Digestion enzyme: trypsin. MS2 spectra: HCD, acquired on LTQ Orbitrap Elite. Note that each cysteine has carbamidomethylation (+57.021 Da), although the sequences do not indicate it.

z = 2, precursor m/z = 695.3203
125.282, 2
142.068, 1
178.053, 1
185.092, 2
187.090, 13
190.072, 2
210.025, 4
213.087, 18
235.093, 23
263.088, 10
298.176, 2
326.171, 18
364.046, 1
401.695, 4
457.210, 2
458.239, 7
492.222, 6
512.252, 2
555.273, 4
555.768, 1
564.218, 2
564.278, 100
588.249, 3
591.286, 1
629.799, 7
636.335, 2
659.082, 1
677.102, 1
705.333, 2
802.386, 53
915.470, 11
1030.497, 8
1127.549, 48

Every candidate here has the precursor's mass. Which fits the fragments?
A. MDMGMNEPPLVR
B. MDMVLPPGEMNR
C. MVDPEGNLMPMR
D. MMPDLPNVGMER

D
b and y ions matched in the spectrum: 1 for A, 1 for B, 1 for C and 13 for D.

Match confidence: 0.99
Peaks accounted for: 492.222 is y4 | 591.286 is y5 | 705.333 is y6 | 802.386 is y7 | 401.695 is y7++ | 915.470 is y8 | 458.239 is y8++ | 1030.497 is y9 | 1127.549 is y10 | 564.278 is y10++ | 629.799 is y11++ | 263.088 is b2 | 588.249 is b5 | 555.273 is y10-H2O++ | 555.768 is y10-NH3++ | 235.093 is a2 | 185.092 is int PD-CO | 213.087 is int PD | 326.171 is int PDL | 457.210 is int MPDL | 636.335 is int PDLPNV